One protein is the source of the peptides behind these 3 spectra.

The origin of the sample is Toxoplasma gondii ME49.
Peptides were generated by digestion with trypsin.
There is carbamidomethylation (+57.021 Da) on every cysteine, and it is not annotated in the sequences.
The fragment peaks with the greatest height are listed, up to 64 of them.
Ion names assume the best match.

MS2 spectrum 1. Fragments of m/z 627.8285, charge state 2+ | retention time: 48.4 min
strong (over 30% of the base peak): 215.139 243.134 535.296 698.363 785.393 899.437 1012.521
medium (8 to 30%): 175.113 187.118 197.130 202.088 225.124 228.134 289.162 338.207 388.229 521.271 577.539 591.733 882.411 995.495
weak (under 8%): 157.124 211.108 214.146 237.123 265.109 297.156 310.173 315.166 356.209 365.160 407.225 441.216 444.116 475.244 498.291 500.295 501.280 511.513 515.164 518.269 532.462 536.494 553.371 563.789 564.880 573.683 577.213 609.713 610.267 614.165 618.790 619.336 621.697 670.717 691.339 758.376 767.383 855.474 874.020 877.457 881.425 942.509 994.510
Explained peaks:
m/z 289.162: y2
m/z 388.229: y3
m/z 535.296: y4
m/z 698.363: y5
m/z 785.393: y6
m/z 899.437: y7
m/z 1012.521: y8
m/z 243.134: b2
m/z 518.269: y4-17
m/z 767.383: y6-18
m/z 881.425: y7-18
m/z 882.411: y7-17
m/z 441.216: y7-18^2+
m/z 994.510: y8-18
m/z 995.495: y8-17
m/z 225.124: b2-18
m/z 338.207: b3-18
m/z 215.139: a2
m/z 228.134: internal LN
m/z 297.156: internal LNS-18
m/z 315.166: internal LNS
ID: EILNSYFVNR (almost certain)

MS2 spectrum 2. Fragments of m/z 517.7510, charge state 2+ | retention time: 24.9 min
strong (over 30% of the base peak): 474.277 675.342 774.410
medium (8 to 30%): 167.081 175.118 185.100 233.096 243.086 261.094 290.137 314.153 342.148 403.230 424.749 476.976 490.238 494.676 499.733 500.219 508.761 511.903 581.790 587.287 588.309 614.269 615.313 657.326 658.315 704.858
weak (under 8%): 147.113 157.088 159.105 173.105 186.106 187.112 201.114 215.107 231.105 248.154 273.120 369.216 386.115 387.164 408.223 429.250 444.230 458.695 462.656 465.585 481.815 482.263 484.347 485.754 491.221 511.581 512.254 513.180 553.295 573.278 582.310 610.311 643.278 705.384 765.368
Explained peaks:
m/z 175.118: y1
m/z 403.230: y3
m/z 588.309: y5
m/z 675.342: y6
m/z 774.410: y7
m/z 273.120: y2-17
m/z 657.326: y6-18
m/z 658.315: y6-17
m/z 342.148: b3-18
m/z 233.096: a2
ID: EMVSNALDR (almost certain)

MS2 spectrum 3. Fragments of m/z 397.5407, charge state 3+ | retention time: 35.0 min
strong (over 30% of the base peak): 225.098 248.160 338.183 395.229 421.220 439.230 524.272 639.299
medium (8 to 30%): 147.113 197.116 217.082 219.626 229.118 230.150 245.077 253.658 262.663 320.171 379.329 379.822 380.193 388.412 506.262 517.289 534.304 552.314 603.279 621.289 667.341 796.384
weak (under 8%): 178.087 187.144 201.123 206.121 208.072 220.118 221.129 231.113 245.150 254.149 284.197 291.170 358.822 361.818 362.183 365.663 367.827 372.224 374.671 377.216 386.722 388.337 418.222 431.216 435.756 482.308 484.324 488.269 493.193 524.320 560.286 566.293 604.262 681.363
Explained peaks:
m/z 147.113: y1
m/z 248.160: y2
m/z 395.229: y3
m/z 524.272: y4
m/z 639.299: y5
m/z 225.098: b2
m/z 338.183: b3
m/z 439.230: b4
m/z 220.118: b4^2+
m/z 552.314: b5
m/z 667.341: b6
m/z 796.384: b7
m/z 230.150: y2-18
m/z 377.216: y3-18
m/z 506.262: y4-18
m/z 621.289: y5-18
m/z 320.171: b3-18
m/z 421.220: b4-18
m/z 534.304: b5-18
m/z 524.320: a5
m/z 201.123: internal LD-28
m/z 217.082: internal DE-28
m/z 229.118: internal LD
m/z 245.077: internal DE
m/z 493.193: internal DEFT
ID: SHLTLDEFTK (almost certain)

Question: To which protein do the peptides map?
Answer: MA3 domain-containing protein (TGME49_286750, A0A125YUI4).

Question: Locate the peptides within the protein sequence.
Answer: SHLTLDEFTK (73-82), EILNSYFVNR (86-95), EMVSNALDR (281-289).

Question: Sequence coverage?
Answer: Covered residues: 29/515 (6%).